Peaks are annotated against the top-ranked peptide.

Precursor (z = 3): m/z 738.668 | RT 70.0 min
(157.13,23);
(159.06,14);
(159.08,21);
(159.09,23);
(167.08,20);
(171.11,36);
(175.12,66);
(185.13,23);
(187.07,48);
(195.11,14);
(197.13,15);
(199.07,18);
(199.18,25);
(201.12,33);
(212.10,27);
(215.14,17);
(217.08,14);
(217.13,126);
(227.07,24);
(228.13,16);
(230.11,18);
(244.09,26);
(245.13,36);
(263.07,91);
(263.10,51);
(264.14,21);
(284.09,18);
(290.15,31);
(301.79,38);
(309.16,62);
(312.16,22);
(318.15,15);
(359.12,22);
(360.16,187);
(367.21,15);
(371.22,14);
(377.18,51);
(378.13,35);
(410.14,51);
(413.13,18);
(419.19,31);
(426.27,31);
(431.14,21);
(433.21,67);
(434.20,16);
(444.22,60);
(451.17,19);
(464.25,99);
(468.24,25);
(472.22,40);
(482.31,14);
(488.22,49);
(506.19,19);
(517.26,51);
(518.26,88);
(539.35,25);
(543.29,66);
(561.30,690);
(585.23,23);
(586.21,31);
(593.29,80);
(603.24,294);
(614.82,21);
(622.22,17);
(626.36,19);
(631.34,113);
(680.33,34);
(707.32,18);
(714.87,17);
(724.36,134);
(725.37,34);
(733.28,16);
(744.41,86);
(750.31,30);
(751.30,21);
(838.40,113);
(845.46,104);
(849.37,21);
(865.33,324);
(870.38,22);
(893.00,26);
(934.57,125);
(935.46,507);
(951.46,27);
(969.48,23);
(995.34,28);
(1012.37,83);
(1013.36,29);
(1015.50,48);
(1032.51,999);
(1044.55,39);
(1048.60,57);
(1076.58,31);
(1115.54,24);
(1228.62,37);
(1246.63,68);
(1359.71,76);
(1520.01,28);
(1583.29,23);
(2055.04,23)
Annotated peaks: 464.25 y4 | 561.30 y5 | 724.36 y6 | 838.40 y7 | 935.46 y8 | 468.24 y8++ | 1032.51 y9 | 171.11 b2 | 1015.50 y9-NH3 | 1115.54 y10-CH4SO | 309.16 internal PPN | 318.15 internal PGY | 359.12 internal DQD | 360.16 internal PFD | 378.13 internal DFD | 410.14 internal FDM[Oxidation] | 472.22 internal PPNY | 603.24 internal PFDQD | 750.31 internal PFDQDF
Ranking:
  GIPFDQDFDM[Oxidation]PPNYPPGYK (prob. 0.90)
PTMs: oxidation on M10 | Molecular formula: C103H140N22O31S | Calculated mass: 2212.9776 Da | Intensity explained: 51% | Measured neutral mass: 2212.982 Da | Order taken from the database: G1-I2, P3-M10, P16-K19

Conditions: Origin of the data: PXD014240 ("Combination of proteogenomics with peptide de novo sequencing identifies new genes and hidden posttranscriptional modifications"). Sample source (organism): Sordaria macrospora. Sample conditions: strain: R19027 (wild type); genotype: wild type; genome: PRJNA391581; material: mycelium; time: 7 days; medium: BMM liquid medium; method: trypsin digestion, pH 8. Proteolysis was carried out with trypsin.